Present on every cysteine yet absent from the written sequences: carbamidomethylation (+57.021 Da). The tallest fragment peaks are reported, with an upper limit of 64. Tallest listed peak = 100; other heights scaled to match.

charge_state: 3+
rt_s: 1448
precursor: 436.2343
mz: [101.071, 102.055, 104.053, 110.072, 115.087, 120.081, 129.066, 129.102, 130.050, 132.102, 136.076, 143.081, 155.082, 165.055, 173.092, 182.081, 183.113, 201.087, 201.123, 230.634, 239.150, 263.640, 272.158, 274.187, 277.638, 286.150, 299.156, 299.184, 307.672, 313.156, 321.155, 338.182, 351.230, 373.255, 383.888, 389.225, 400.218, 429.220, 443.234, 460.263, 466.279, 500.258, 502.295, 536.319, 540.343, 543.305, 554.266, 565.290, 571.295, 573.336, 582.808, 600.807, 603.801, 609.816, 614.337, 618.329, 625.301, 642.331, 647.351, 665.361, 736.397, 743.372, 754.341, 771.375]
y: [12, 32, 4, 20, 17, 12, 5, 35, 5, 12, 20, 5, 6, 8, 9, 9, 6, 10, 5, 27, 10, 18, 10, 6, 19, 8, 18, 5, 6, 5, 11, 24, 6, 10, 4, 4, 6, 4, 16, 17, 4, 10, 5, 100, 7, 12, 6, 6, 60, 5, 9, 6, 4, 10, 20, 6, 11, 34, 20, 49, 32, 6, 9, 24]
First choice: AARSGQAEVVRY, 99%
Modified residues: none | Bonds covered: 9 of 11 | Protein: Ankyrin-3 (ANK3, Q12955) | Position in protein: 473-484 | Protein's organism: Homo sapiens | Residues whose order the peaks leave open: S4-G5
Ions assigned: imm. Q at 101.071 | imm. E at 102.055 | a_2 at 115.087 | imm. Y at 136.076 | b_2 at 143.081 | int. AE-CO at 173.092 | y_1 at 182.081 | int. AE at 201.087 | b_6-NH3++ at 277.638 | b_6++ at 286.150 | b_3 at 299.184 | b_7-NH3++ at 313.156 | y_2-NH3 at 321.155 | y_2 at 338.182 | int. RSGQ at 429.220 | b_5 at 443.234 | y_4 at 536.319 | b_6-NH3 at 554.266 | b_6 at 571.295 | y_10++ at 582.808 | y_11-NH3++ at 609.816 | a_7 at 614.337 | y_11++ at 618.329 | b_7-NH3 at 625.301 | b_7 at 642.331 | y_5-H2O at 647.351 | y_5 at 665.361 | y_6 at 736.397 | b_8-NH3 at 754.341 | b_8 at 771.375

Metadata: The sample derives from Homo sapiens. The sample: material: prefrontal cortex, sarkosyl-insoluble filament extract; clinical group: FTLD-TDP type C; extract: sarkosyl-insoluble, chymotrypsin digest; fraction: 1. Proteolysis: chymotrypsin. Acquired on Q Exactive Plus with HCD.